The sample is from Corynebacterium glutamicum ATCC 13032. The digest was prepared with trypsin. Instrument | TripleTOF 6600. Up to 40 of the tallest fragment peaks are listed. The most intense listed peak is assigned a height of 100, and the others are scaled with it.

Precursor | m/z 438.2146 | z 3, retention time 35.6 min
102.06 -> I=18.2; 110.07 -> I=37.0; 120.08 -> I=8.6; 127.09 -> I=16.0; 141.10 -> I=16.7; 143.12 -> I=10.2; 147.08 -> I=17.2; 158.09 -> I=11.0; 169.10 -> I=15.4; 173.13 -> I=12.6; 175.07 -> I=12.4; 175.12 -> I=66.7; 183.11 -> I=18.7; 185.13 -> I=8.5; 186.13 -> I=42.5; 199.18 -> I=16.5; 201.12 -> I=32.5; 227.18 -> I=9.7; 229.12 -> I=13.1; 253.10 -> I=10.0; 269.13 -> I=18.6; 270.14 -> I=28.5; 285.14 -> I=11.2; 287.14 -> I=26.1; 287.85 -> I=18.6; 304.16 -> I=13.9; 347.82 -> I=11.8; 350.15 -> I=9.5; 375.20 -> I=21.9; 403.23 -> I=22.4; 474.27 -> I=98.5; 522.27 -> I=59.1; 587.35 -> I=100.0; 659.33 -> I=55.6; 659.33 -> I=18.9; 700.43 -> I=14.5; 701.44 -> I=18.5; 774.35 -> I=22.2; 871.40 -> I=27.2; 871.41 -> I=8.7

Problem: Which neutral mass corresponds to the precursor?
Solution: It is 1311.622 Da, since (m/z − 1.00728) × 3 gives that value.

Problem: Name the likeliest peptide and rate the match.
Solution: NVEVPDHFAER (confidence 99%)

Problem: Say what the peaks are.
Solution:
ion	m/z
y1	175.12
y4	522.27
y5	659.33
a2	186.13
immonium H	110.07
y2-NH3	287.14
y6	774.35
y3	375.20
immonium E	102.06
y2	304.16
y1-NH3	158.09
internal PDH	350.15
y7	871.41
immonium F	120.08
Looks chimeric with: SSLLAVER (2+), giving b2 175.07, y3 403.23, y4 474.27, y5 587.35, y6 700.43